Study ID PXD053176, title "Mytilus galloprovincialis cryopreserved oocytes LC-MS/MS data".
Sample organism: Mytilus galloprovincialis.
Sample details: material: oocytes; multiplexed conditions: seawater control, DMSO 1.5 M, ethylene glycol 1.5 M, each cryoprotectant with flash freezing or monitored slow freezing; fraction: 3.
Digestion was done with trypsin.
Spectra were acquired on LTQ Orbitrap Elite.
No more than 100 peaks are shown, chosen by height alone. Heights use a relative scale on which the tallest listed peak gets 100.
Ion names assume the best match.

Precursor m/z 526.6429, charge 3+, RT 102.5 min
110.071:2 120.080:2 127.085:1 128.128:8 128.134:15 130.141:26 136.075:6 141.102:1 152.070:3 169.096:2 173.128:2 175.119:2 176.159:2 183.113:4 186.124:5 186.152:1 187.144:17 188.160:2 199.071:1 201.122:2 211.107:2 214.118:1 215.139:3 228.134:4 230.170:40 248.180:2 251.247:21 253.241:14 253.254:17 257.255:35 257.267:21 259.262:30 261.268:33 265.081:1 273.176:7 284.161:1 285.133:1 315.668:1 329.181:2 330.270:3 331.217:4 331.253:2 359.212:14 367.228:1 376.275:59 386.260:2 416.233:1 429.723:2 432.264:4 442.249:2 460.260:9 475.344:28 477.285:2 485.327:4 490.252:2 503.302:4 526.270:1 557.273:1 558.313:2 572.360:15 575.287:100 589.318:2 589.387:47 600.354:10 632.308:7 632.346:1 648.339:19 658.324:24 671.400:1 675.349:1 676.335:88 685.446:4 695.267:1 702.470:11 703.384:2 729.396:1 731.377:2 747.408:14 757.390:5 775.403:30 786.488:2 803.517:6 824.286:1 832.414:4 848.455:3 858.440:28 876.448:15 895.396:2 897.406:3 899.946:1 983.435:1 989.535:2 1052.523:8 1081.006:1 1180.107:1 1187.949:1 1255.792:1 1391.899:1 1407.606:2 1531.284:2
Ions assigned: y1 at 376.275, y2 at 475.344, y3 at 589.387, y4 at 702.470, y5 at 803.517, b1 at 359.212, b2 at 460.260, b3 at 575.287, b4 at 676.335, b5 at 775.403, b6 at 876.448, b7 at 989.535, y3-NH3 at 572.360, y4-NH3 at 685.446, y5-NH3 at 786.488, b2-H2O at 442.249, b3-H2O at 557.273, b4-H2O at 658.324, b5-H2O at 757.390, b6-H2O at 858.440, a1 at 331.217, a2 at 432.264, a4 at 648.339, a5 at 747.408, a6 at 848.455, TV-CO internal at 173.128, TV-H2O internal at 183.113, NV-CO internal at 186.124, TL-CO internal at 187.144, TV internal at 201.122, NV internal at 214.118, TL internal at 215.139, LN internal at 228.134, TLN internal at 329.181, intact tag at 230.170, reporter at 128.128, reporter at 128.134, reporter at 130.141
Possible identities:
  (+229.16)-ETDTVTLNVK(+229.16), 0.99
Chemical formula: C63[13C]8H122N14[15N]2O23; Bonds covered: 9 of 9; Source protein: Obscurin-RhoGEF (MGAL_10B050380, A0A8B6D3Z8); Residues: 1972-1981; Species: Mytilus galloprovincialis; Measured neutral mass: 1576.907 Da